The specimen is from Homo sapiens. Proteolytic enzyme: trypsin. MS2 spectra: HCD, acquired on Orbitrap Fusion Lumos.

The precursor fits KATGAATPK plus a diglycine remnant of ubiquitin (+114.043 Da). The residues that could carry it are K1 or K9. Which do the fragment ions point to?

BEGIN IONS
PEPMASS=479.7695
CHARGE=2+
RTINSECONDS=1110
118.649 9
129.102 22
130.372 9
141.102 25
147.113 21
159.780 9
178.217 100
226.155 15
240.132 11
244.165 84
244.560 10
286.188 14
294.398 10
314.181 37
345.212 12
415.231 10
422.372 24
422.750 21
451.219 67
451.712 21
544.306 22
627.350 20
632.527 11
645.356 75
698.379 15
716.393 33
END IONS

With the modification on K1 there is a fit to y2 at 244.165, b2 at 314.181 and y7 at 645.356; with it on K9 there is not. The answer is K1, corresponding to K[GG]ATGAATPK.

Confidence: 99%
Fragment ions:
  147.113 y1
  244.165 y2
  345.212 y3
  544.306 y6
  645.356 y7
  716.393 y8
  314.181 b2
  415.231 b3
  129.102 y1-H2O
  226.155 y2-H2O
  627.350 y7-H2O
  698.379 y8-H2O
  286.188 a2